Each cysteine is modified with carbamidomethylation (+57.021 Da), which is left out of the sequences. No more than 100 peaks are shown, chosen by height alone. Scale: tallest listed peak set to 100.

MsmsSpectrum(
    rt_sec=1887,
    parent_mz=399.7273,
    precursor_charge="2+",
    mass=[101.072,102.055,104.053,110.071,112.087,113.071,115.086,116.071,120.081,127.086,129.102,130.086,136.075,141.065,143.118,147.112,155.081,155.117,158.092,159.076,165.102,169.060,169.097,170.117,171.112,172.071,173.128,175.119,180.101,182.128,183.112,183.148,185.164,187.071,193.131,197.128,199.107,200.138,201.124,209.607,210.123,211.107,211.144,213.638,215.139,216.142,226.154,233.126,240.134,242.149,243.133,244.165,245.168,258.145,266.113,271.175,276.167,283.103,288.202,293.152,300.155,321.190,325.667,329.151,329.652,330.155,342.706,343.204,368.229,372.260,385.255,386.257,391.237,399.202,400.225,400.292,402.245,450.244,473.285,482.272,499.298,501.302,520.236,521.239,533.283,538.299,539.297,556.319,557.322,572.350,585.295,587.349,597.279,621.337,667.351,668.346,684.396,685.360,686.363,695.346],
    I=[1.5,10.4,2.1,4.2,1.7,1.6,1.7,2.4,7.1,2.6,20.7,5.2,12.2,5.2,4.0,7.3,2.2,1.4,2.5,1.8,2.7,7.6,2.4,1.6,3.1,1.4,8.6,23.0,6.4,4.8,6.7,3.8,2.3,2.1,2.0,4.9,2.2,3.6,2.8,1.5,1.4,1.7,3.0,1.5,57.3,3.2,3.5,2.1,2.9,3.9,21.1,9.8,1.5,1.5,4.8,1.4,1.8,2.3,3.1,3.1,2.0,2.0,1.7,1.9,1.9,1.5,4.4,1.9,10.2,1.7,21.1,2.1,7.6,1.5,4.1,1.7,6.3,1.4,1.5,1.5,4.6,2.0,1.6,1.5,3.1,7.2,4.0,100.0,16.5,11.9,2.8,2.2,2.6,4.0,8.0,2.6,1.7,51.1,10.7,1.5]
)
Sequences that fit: {"LEGNPLR": "firm, 99%"}
Modified residues: none; Molecular formula: C34H59N11O11; Theoretical neutral mass: 797.4396 Da; Precursor mass error: +0.6 ppm; Matched intensity: 58%; Bonds covered: 6 of 6; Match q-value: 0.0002; Residues the ladder does not order: none
What each peak is: 102.055 is Imm-E, 112.087 is Imm-R-NH3, 158.092 is y1-NH3, 159.076 is EG-CO internal, 169.060 is EG-H2O internal, 172.071 is GN internal, 175.119 is y1, 183.148 is PL-CO internal, 187.071 is EG internal, 211.144 is PL internal, 215.139 is a2, 216.142 is a2 iso1, 243.133 is b2, 271.175 is y2-NH3, 288.202 is y2, 300.155 is b3, 368.229 is y3-NH3, 385.255 is y3, 386.257 is y3 iso1, 482.272 is y4-NH3, 499.298 is y4, 556.319 is y5, 557.322 is y5 iso1, 667.351 is y6-H2O, 685.360 is y6, 686.363 is y6 iso1

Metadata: The sample was prepared from Marchantia polymorpha. The sample: run type: fraction series; material: thallus with rhizoids; pooled conditions: Tak-1, Tak-2, Mpfer-1, Mpmri-1; extract: strong cation exchange fractionation; fraction: SCX fraction 7. Protease used: trypsin. Fragmentation was carried out by HCD, with Q Exactive Plus as the instrument.